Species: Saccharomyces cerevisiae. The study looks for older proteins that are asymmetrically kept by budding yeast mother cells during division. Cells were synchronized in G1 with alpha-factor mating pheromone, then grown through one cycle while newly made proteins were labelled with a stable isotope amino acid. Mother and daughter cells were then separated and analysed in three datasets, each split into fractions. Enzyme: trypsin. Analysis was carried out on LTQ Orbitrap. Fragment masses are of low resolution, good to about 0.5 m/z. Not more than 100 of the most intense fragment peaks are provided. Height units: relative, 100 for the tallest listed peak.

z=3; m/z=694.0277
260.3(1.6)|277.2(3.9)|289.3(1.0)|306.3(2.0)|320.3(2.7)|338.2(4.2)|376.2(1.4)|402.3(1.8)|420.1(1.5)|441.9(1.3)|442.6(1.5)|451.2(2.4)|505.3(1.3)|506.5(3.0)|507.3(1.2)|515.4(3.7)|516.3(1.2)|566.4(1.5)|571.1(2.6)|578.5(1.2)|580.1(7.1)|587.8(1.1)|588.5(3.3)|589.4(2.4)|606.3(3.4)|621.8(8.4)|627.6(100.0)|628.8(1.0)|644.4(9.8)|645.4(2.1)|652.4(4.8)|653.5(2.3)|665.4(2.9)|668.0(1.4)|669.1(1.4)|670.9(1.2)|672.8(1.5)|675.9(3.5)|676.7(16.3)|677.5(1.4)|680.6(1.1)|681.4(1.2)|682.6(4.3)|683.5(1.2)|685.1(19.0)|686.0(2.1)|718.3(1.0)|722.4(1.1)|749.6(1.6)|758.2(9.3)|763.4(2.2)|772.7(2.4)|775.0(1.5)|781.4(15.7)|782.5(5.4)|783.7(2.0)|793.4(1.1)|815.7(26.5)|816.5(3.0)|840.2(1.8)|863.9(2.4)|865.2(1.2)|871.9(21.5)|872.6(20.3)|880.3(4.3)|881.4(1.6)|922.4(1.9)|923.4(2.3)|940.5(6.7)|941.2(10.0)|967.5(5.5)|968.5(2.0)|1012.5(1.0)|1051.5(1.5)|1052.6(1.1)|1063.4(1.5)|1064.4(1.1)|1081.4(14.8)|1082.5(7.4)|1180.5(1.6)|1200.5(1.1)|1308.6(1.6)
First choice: SLHLDNLEEEQKEIINR, probability 0.99
Modifications: none
Chemical formula: C88H146N26O32
Calculated mass: 2079.0596 Da
Mass error: +0.8 ppm
Share of listed intensity explained: 48%
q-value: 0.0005
Residues the ladder does not order: S1-L2, N6-E8, E9-Q11, E13-R17
Labelled peaks:
320.3	b3-H2O
338.2	b3
506.5	y8-H2O²⁺
580.1	y9²⁺
621.8	y15-H2O³⁺ or y15-NH3³⁺
627.6	y15³⁺
644.4	y5
645.4	y5 M+1
652.4	a6
758.2	y12²⁺
772.7	y6
815.7	y13²⁺
871.9	y14²⁺
940.5	y15²⁺